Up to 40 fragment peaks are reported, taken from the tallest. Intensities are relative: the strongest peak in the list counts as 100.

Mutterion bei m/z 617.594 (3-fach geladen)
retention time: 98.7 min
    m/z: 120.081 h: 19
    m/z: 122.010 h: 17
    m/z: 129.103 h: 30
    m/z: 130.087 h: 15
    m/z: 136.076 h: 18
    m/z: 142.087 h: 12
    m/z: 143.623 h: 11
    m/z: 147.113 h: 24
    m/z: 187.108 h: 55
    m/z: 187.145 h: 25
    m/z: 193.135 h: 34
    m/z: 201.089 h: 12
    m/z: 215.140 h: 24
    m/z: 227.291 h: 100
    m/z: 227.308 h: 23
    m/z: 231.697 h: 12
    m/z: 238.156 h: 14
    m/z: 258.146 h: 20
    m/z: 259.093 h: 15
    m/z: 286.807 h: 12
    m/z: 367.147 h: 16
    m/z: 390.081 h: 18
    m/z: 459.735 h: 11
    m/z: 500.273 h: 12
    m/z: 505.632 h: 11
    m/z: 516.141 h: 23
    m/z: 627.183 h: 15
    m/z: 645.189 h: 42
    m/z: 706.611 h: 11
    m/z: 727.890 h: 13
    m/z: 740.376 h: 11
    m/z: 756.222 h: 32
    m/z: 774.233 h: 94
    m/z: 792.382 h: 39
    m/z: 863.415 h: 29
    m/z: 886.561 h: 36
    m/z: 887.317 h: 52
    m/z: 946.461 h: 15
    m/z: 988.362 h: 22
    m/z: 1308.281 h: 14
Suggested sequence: LAK[Carboxymethyl]EYEATLEEC[Methylthio]C[Methylthio]AK
Confidence in the match: fair, 70%
Next best: something unlisted, speculative, 30%
Precursor neutral mass: 1849.760 Da
Marked peaks: 147.113 -> y1; 367.147 -> y3; 516.141 -> y4; 645.189 -> y5; 774.233 -> y6; 887.317 -> y7; 988.362 -> y8; 500.273 -> b4; 792.382 -> b6; 863.415 -> b7; 129.103 -> y1-H2O; 130.087 -> y1-NH3; 627.183 -> y5-H2O; 756.222 -> y6-H2O; 946.461 -> b8-H2O; 187.145 -> int TL-CO; 201.089 -> int EA; 215.140 -> int TL; 258.146 -> int AK[Carboxymethyl]; 259.093 -> int EE; 136.076 -> imm(Y)

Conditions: The analysed material came from Arabidopsis thaliana. The sample: strain: Col-0; material: seedlings, 7-day-old; extract: streptavidin pull-down of biotinylated proteins, on-bead trypsin digest. The peptides result from digestion with trypsin. Acquisition: HCD on Orbitrap Exploris 480.